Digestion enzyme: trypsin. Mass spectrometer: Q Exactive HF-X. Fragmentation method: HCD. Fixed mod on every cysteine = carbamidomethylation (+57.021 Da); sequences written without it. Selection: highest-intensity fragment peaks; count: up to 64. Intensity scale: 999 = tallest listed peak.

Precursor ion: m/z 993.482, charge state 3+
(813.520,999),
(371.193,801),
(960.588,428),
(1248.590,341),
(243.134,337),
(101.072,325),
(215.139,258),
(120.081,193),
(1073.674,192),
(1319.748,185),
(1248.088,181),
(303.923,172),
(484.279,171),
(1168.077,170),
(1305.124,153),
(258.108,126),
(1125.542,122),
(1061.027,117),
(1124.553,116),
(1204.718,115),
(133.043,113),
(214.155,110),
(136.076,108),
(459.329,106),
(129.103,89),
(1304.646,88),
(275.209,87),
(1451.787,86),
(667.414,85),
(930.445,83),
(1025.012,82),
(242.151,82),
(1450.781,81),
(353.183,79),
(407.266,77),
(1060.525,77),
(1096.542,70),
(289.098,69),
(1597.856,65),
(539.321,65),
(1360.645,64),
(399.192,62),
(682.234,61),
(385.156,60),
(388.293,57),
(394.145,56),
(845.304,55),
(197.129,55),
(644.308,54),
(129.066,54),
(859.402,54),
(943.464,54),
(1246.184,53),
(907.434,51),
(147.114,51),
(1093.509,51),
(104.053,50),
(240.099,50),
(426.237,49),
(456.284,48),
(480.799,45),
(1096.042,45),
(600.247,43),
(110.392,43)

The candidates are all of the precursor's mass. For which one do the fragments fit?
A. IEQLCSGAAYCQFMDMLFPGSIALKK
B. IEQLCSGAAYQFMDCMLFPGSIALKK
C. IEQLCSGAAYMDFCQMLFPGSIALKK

Answer: A
Totals of matched b and y ions: 28 for A, 25 for B and 25 for C.

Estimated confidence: firm
Ion assignments:
- 101.07: imm Q
- 104.05: imm M
- 120.08: imm F
- 129.07: int(GA)
- 129.10: y1-H2O
- 133.04: imm C(cam)
- 136.08: imm Y
- 147.11: y1
- 214.16: int(QL-CO)
- 215.14: a2
- 240.10: int(EQ-H2O)
- 242.15: int(QL)
- 243.13: b2
- 258.11: int(EQ)
- 275.21: y2
- 289.10: int(CQ)
- 353.18: b3-H2O
- 371.19: b3
- 388.29: y3
- 394.15: int(FMD)
- 407.27: y8(2+)
- 426.24: int(PGSIA)
- 456.28: a4
- 459.33: y4
- 480.80: y9(2+)
- 484.28: b4
- 539.32: int(PGSIAL)
- 644.31: b5
- 813.52: y8
- 859.40: b8
- 930.45: b9
- 943.46: y16(2+)
- 960.59: y9
- 1025.01: y17(2+)
- 1060.53: y18(2+)
- 1061.03: y18(2+) M+1
- 1073.67: y10
- 1093.51: b10
- 1096.04: y19(2+)
- 1096.54: y19(2+) M+1
- 1124.55: y20(2+)
- 1168.08: y21(2+)
- 1204.72: y11
- 1248.09: y22(2+)
- 1248.59: y22(2+) M+1
- 1304.65: y23(2+)
- 1319.75: y12
- 1450.78: y13
- 1451.79: y13 M+1
- 1597.86: y14